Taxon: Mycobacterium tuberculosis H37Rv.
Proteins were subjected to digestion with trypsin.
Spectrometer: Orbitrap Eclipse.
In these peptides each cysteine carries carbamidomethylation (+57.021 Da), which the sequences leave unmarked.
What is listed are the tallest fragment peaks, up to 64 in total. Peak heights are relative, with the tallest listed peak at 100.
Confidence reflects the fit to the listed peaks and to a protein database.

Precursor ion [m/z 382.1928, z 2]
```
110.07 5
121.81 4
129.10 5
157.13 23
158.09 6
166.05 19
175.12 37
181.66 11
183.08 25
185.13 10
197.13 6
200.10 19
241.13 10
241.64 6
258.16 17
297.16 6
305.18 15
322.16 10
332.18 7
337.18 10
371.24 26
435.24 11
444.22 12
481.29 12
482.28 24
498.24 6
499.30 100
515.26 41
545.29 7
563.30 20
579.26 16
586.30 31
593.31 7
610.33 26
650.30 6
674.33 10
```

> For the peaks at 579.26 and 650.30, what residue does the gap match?
Peak-to-peak difference 71.04; matches alanine (A), residue mass 71.04.

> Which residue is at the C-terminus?
R, arginine.

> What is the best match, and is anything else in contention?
{"LAAGM(+15.99)ER": "95%"}

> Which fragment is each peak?
- y5-CH4SO, 515.26
- y1, 175.12
- y6-CH4SO, 586.30
- a2, 157.13
- y5, 579.26
- y4-CH4SO, 444.22
- b2, 185.13
- y6, 650.30
- y1-NH3, 158.09

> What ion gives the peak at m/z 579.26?
m/z: 579.26 | Ion: y5 | Description: the last 5 residues (AGMER), charge 1+

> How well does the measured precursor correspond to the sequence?
The calculated m/z is 382.1920, so the error is +2.1 ppm.